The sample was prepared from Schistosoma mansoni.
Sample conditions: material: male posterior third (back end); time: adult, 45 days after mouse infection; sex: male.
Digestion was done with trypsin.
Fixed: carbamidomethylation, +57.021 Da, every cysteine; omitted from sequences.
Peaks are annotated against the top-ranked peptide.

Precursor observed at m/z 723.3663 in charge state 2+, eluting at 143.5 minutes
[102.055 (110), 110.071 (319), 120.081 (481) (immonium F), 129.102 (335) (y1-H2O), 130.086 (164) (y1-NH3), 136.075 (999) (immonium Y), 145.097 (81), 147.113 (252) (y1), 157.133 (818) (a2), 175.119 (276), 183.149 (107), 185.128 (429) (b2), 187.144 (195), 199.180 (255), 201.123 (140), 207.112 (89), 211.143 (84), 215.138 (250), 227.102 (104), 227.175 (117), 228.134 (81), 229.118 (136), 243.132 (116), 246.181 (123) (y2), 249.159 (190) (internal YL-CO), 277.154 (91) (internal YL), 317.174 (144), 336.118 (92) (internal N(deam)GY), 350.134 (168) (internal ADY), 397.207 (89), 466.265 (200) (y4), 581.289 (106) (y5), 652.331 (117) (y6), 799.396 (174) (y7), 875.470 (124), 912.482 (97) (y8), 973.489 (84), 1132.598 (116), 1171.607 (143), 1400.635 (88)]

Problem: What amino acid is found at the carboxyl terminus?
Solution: Lysine, symbol K.

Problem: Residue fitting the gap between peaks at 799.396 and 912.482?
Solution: The difference is 113.086, which corresponds to leucine or isoleucine (L/I), residue mass 113.084.

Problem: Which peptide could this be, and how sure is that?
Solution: AIADYLFAN(deam)GYVK
Reliability: high, 99%

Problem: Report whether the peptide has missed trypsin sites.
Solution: No site was missed.

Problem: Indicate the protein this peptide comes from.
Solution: Lissencephaly-1 homolog (Smp_129340, C4Q0P6), residues 14 to 26 (not unique: other genes encoding it, 1).

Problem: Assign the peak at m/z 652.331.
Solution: m/z 652.331 = y6; the last 6 residues (ANGYVK), charge 1+.

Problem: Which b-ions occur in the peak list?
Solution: b2.